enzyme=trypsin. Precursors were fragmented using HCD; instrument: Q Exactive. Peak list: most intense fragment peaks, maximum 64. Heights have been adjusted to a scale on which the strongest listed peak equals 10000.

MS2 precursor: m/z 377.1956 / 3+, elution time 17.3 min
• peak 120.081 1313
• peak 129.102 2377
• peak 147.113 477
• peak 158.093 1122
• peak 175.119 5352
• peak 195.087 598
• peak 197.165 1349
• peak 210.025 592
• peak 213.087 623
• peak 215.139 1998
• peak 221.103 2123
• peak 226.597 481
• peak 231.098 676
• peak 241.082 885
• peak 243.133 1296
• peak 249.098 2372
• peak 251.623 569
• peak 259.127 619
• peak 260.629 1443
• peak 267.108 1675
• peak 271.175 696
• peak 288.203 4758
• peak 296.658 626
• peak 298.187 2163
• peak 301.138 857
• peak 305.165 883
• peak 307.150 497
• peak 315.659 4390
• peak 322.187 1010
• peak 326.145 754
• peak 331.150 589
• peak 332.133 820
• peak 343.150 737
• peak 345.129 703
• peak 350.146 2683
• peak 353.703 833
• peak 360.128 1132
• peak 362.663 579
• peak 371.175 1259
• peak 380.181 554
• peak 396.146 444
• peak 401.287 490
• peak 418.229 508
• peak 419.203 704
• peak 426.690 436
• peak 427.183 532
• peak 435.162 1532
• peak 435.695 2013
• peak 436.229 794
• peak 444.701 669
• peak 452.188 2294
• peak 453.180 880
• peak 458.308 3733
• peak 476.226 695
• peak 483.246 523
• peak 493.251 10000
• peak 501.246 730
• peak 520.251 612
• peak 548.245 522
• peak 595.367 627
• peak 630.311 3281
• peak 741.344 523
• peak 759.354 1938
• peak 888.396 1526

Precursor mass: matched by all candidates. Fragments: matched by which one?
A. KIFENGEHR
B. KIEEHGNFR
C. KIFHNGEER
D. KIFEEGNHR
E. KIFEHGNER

B.

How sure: confident, 99%
Peak assignments:
175.119 → y1+
322.187 → y2+
436.229 → y3+
493.251 → y4+
630.311 → y5+
315.659 → y5++
759.354 → y6+
380.181 → y6++
888.396 → y7+
444.701 → y7++
501.246 → y8++
158.093 → y1-NH3+
419.203 → y3-NH3+
476.226 → y4-NH3+
741.344 → y6-H2O+
371.175 → y6-H2O++
435.695 → y7-H2O++
483.246 → b4-NH3+
195.087 → internal-HG
215.139 → internal-IE-CO
243.133 → internal-IE
249.098 → internal-EH-H2O
267.108 → internal-EH
120.081 → Imm-F